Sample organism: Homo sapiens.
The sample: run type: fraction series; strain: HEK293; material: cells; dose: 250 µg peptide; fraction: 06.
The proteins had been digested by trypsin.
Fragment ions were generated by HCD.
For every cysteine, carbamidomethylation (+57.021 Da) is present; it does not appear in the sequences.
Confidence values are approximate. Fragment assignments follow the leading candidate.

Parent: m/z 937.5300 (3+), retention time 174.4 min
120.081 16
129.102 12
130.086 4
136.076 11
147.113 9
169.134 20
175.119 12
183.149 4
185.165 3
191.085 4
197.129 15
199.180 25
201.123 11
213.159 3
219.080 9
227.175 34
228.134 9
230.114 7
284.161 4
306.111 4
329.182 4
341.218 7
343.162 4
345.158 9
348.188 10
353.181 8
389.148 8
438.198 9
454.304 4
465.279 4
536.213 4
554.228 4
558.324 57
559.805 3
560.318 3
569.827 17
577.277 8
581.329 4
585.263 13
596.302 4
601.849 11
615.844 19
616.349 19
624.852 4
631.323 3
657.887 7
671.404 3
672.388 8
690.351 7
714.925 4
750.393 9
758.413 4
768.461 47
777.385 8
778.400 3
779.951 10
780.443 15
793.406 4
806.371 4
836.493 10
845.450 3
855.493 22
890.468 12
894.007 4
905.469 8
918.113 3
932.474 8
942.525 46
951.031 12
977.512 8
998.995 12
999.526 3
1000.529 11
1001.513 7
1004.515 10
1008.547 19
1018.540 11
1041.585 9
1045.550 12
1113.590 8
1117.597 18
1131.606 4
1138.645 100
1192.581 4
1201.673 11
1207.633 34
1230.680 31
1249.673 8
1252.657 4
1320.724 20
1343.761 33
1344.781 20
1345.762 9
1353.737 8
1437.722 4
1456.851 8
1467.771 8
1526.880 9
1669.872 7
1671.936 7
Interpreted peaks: 147.113 is y(1); 348.188 is y(4); 558.324 is y(6); 671.404 is y(7); 768.461 is y(8); 855.493 is y(9); 942.525 is y(10); 1041.585 is y(11); 1138.645 is y(12); 569.827 is y(12) 2+; 1353.737 is y(14); 227.175 is b(2); 454.304 is b(4); 1117.597 is b(10); 1230.680 is b(11); 615.844 is b(11) 2+; 1343.761 is b(12); 672.388 is b(12) 2+; 1456.851 is b(13); 1671.936 is b(15); 129.102 is y(1)-H2O; 130.086 is y(1)-NH3; 1249.673 is y(13)-NH3; 624.852 is y(13)-H2O 2+; 1113.590 is y(22)-NH3 2+; 199.180 is a(2); 169.134 is PV-CO internal; 185.165 is LV-CO internal; 197.129 is PV internal; 201.123 is LS internal; 213.159 is LV internal; 228.134 is VQ internal; 284.161 is PVS internal; 329.182 is QLS internal; 341.218 is LVQ internal; 343.162 is DNL internal; 577.277 is PHDNL internal; 581.329 is PVSSPL internal; 616.349 is b(11) 2+ iso1
Best match: ILVQLSPHDNLILSQPVSSPLPLSGGK as its M+1 isotope [fairly high]
PTMs: none | Calculated mass: 2808.5749 Da | Cleavages seen: 15 of 26 | Measured neutral mass: 2809.568 Da (M+1 peak)